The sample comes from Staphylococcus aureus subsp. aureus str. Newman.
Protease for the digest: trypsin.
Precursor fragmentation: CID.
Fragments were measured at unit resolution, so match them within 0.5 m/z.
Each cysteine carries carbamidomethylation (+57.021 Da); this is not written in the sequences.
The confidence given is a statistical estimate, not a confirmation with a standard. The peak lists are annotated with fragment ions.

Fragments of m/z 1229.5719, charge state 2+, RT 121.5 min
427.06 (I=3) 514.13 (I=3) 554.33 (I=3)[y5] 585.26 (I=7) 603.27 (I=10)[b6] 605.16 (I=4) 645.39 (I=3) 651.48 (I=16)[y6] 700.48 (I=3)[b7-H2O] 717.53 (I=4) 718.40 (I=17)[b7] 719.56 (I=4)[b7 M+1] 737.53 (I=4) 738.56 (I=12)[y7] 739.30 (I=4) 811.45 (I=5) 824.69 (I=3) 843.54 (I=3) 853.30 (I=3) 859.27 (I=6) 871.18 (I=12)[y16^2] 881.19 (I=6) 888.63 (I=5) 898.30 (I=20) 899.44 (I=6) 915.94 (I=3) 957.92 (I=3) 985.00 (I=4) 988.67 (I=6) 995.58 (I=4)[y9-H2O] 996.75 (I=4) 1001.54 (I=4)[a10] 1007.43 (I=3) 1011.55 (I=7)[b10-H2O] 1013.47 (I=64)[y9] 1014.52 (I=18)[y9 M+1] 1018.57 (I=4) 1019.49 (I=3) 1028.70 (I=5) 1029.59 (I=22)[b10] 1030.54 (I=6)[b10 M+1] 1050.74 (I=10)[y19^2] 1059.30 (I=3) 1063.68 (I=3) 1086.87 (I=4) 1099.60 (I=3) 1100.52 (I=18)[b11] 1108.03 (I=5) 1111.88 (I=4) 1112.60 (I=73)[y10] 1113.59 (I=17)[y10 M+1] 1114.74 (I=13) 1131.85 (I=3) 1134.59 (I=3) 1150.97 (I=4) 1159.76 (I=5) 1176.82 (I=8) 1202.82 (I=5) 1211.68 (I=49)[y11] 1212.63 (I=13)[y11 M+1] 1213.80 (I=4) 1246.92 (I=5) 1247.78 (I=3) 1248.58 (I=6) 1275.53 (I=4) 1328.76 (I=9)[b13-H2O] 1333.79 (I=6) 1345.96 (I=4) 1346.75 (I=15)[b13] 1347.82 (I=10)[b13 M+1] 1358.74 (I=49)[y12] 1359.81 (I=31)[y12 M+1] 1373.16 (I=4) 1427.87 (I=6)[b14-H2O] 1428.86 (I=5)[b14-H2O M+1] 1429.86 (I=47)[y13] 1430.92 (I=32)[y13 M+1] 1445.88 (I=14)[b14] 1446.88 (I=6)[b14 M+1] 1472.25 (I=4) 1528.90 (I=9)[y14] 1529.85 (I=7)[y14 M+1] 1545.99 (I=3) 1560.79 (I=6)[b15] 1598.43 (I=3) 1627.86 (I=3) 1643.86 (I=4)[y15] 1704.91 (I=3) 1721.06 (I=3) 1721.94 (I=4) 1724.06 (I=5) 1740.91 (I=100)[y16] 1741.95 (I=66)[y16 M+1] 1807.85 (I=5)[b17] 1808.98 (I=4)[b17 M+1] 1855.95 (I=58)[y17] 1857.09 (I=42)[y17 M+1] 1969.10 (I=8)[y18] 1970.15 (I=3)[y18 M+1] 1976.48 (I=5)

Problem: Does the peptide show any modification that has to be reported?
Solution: Yes, record a heavy SILAC label on K23.

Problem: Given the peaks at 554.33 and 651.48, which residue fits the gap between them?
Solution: Observed difference: 97.15. Matching residue: proline (P). Residue mass: 97.05.

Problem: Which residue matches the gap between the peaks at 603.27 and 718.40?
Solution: The distance between the peaks is 115.13, which fits the residue mass of aspartate (D), 115.03.

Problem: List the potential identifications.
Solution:
1) ASAEMIDPDVAFVVDCSPANDVK[Label:13C(6)15N(2)]	0.99

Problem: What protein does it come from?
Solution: Glutamyl-aminopeptidase (NWMN_1638, A0A0H3KH34), residues 223 to 245.

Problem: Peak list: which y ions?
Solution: y5, y6, y7, y9, y10, y11, y12, y13, y14, y15, y16, y17, y18 and y19.